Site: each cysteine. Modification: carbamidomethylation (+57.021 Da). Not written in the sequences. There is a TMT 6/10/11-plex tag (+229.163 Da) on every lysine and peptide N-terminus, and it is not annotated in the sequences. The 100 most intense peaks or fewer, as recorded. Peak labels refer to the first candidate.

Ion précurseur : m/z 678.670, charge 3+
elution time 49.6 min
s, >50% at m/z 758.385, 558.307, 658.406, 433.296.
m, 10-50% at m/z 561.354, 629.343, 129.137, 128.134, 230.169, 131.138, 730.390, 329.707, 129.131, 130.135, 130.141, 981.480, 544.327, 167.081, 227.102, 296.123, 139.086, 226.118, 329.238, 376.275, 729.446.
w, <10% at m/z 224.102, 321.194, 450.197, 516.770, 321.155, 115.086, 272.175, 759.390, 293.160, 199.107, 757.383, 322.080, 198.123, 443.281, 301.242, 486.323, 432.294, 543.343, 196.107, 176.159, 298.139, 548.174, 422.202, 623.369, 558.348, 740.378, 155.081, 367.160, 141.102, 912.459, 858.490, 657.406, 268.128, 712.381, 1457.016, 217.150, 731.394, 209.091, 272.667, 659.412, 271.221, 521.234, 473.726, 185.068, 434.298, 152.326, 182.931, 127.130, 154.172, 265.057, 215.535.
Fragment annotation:
  127.130 tag reporter
  128.134 tag reporter
  129.131 tag reporter
  129.137 tag reporter
  130.135 tag reporter
  130.141 tag reporter
  131.138 tag reporter
  155.081 int. PG
  198.123 int. PQ-CO
  199.107 int. EP-CO
  209.091 int. EP-H2O
  217.150 y2++
  226.118 int. PQ
  227.102 int. EP
  230.169 tag ion
  265.057 int. S[Phospho]P
  272.667 y3-NH3++
  298.139 int. AEP
  301.242 a1
  321.194 y4-NH3++
  322.080 int. PGS[Phospho]
  329.238 b1
  329.707 y4++
  376.275 y1
  433.296 y2
  434.298 y2 isotope
  443.281 b2
  543.343 y3-H2O
  544.327 y3-NH3
  548.174 int. PGS[Phospho]PE
  558.307 b3
  561.354 y3
  629.343 b4
  658.406 y4
  659.412 y4 isotope
  729.446 y5
  730.390 a5
  731.394 a5 isotope
  740.378 b5-H2O
  758.385 b5
  759.390 b5 isotope
  858.490 y6
  912.459 b7
  981.480 b8-H3PO4
First choice: VNDAEPGS[Phospho]PEAPQGK
How sure: very strong, 99%
Other possibilities: none
Chemical formula: C78[13C]8H139N20[15N]2O32P | Share of listed intensity explained: 82% | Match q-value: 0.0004 | Protein's organism: Homo sapiens | Neutral mass: 2032.988 Da

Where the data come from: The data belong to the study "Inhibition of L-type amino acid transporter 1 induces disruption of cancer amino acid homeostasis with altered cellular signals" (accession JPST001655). The analysed material came from Homo sapiens. Recorded for this sample: material: biliary tract cancer cells; strain: KKU-055; time: 30 min; extract: Fe(III)-IMAC phosphopeptide enrichment. Enzymatic digestion was performed using trypsin. The mass spectrometer used for acquisition was Q Exactive.